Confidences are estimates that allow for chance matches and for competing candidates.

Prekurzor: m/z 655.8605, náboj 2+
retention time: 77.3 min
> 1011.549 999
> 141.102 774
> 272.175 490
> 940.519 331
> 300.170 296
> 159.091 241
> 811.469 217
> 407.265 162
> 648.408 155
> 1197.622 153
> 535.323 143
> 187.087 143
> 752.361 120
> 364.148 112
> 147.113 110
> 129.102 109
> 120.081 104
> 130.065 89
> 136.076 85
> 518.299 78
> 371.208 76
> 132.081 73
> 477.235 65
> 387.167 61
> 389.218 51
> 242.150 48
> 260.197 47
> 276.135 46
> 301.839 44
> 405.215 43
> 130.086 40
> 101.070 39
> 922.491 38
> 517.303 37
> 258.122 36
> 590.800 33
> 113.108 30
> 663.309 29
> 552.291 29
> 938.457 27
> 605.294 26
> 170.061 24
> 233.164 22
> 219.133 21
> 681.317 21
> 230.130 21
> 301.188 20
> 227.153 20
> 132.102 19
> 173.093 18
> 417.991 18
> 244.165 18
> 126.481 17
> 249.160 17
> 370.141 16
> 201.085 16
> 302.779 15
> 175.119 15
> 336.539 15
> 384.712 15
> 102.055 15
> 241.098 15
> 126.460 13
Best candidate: IWAEYIQFIK
Confidence in the match: confident, 99%
Elemental formula: C66H95N13O15
Bonds covered: 9 of 9
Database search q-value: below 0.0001
Source protein: mRNA 3'-end-processing protein RNA14 (SMACR_08606, A0A8S8ZT32)
Residues: 364-373
Organism: Sordaria macrospora
What each peak is:
> 1011.549 999 y8
> 141.102 774 unknown
> 272.175 490 a2
> 940.519 331 y7
> 300.170 296 b2
> 159.091 241 immonium W
> 811.469 217 y6
> 407.265 162 y3
> 648.408 155 y5
> 1197.622 153 y9
> 535.323 143 y4
> 187.087 143 unknown
> 752.361 120 unknown
> 364.148 112 int(AEY)
> 147.113 110 y1
> 129.102 109 y1-H2O
> 120.081 104 immonium F
> 130.065 89 unknown
> 136.076 85 immonium Y
> 518.299 78 y4-NH3
> 371.208 76 b3
> 132.081 73 unknown
> 477.235 65 int(AEYI)
> 387.167 61 int(WAE)
> 389.218 51 int(IQF)
> 242.150 48 int(IQ)
> 260.197 47 y2
> 276.135 46 int(QF)
> 301.839 44 unknown
> 405.215 43 int(YIQ)
> 130.086 40 y1-NH3
> 101.070 39 immonium Q
> 922.491 38 unknown
> 517.303 37 unknown
> 258.122 36 int(WA)
> 590.800 33 y9-NH3^2+
> 113.108 30 unknown
> 663.309 29 b5
> 552.291 29 unknown
> 938.457 27 unknown
> 605.294 26 unknown
> 170.061 24 unknown
> 233.164 22 unknown
> 219.133 21 unknown
> 681.317 21 unknown
> 230.130 21 int(WA-CO)
> 301.188 20 unknown
> 227.153 20 unknown
> 132.102 19 unknown
> 173.093 18 int(AE-CO)
> 417.991 18 unknown
> 244.165 18 unknown
> 126.481 17 unknown
> 249.160 17 unknown
> 370.141 16 unknown
> 201.085 16 int(AE)
> 302.779 15 unknown
> 175.119 15 unknown
> 336.539 15 unknown
> 384.712 15 unknown
> 102.055 15 immonium E
> 241.098 15 unknown
> 126.460 13 unknown

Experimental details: Sample source (organism): Sordaria macrospora. Sample conditions: strain: R19027 (wild type); genotype: wild type; genome: PRJNA391581; material: mycelium; time: 7 days; medium: BMM liquid medium; method: trypsin digestion, pH 8. Protease for the digest: trypsin.